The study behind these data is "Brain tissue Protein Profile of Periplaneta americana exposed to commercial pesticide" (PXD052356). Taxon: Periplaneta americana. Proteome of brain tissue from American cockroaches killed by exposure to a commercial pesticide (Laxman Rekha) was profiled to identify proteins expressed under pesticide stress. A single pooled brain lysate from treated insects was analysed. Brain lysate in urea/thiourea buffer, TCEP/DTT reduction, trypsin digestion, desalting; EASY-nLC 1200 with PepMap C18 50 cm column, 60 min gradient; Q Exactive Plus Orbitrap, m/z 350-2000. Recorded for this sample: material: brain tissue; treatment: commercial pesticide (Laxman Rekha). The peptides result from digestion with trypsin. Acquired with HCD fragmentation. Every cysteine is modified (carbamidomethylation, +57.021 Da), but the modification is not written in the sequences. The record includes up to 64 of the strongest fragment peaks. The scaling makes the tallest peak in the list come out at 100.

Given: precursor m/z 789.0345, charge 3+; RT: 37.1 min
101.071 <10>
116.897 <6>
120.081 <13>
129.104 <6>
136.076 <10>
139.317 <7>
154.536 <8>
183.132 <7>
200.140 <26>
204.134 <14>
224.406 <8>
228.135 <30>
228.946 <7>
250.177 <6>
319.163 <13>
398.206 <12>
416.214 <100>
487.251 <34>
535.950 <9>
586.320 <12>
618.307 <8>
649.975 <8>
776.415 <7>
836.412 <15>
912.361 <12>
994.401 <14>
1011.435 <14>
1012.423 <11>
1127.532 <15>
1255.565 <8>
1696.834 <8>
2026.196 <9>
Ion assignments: 204.134 y2+, 319.163 y3+, 416.214 y4+, 487.251 y5+, 586.320 y6+, 836.412 y8+, 1127.532 y11+, 228.135 b2+, 912.361 b9+, 1011.435 b10+, 129.104 y1-H2O+, 398.206 y4-H2O+, 994.401 b10-NH3+, 200.140 a2+, 101.071 immonium Q, 120.081 immonium F, 136.076 immonium Y
Suggested sequence: NLGPNDDGEVVQGSFSYVAPDGK (confidence 90%)
PTMs: none
Chemical formula: C102H153N27O38
Matched intensity: 75%
Backbone bonds with an ion: 10 of 22
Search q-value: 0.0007
Species: Periplaneta americana
Neutral mass: 2364.082 Da
Stretches of unproven order: N1-L2, G3-E9, V11-Q12, G13-F15, S16-Y17, G22-K23